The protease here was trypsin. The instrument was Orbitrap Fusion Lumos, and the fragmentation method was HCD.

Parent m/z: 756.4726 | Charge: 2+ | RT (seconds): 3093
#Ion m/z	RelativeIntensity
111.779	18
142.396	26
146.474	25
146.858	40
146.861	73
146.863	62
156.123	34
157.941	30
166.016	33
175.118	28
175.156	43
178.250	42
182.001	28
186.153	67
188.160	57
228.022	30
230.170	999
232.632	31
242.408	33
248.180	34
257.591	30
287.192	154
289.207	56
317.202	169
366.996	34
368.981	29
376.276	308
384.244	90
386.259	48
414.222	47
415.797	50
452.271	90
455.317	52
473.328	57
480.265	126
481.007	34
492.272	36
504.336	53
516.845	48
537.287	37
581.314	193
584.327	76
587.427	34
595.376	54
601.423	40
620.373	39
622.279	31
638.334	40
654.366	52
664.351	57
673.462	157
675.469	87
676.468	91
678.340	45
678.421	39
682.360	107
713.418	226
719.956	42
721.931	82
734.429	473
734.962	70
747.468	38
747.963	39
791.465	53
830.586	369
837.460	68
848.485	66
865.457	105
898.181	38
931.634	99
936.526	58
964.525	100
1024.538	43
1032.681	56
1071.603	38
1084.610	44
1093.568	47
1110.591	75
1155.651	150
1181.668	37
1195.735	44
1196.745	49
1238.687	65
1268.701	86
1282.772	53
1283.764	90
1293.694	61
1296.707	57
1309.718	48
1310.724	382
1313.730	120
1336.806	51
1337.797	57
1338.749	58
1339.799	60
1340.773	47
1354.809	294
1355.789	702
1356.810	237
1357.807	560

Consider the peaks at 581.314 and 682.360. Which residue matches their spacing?
Here the gap is 101.046, a match for threonine (T) with its residue mass of 101.048.

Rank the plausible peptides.
(tmt)-SYTTPK(tmt)K(tmt), 0.99

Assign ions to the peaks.
whole tag = 230.170; a1 = 289.207; b1 = 317.202; y1 = 376.276; a2 = 452.271; b2 = 480.265; y5(2+) = 516.845; b3 = 581.314; a4 = 654.366; b4-H2O = 664.351; b4 = 682.360; precursor-H2O(2+) = 747.468; precursor-NH3(2+) = 747.963; y3 = 830.586; y4 = 931.634; y5 = 1032.681; y6 = 1195.735; y6 M+1 = 1196.745

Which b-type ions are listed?
b1, b2, b3 and b4.

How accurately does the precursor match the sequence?
With a calculated m/z of 756.4737, the error comes to -1.4 ppm.

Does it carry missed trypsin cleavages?
1, on the C-terminal side of K6.